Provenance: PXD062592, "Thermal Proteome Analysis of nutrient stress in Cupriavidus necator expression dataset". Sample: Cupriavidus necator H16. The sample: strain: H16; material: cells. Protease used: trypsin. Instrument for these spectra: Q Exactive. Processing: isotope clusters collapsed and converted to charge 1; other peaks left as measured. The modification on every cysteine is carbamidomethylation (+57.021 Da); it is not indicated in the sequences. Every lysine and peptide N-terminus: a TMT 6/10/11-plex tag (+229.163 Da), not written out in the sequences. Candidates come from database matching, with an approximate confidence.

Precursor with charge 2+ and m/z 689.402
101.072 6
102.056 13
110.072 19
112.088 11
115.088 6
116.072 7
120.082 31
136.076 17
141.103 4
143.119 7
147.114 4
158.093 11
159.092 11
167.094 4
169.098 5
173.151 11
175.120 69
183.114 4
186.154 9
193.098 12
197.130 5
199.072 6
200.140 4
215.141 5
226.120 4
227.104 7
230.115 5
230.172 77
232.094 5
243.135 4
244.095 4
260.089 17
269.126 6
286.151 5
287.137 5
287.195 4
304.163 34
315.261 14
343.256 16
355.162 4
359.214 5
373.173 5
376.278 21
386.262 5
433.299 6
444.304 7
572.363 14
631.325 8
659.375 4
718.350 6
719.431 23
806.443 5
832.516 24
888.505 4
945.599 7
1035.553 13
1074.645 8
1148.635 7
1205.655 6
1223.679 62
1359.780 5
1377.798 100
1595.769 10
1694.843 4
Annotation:
y1 175.12
y2 304.16
y5 659.38
y6 806.44
y8 1035.55
b1 343.26
b2 444.30
b3 572.36
b4 719.43
b5 832.52
b6 945.60
b7 1074.65
y1-NH3 158.09
y2-H2O 286.15
y2-NH3 287.14
a1 315.26
prec 1377.80
immonium Q 101.07
immonium E 102.06
immonium R-NH3 112.09
immonium F 120.08
cleaved tag 230.17
Best match: LTQFLIEER
ID confidence: almost certain, 99%
Modifications: only the fixed ones
Formula: C60[13C]4H105N14[15N]O18
Calculated mass: 1376.7867 Da
Explained intensity: 58%
Cleavages seen: 8 of 8
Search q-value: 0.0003
Observed mass: 1376.789 Da
Termini: one end was not made by the enzyme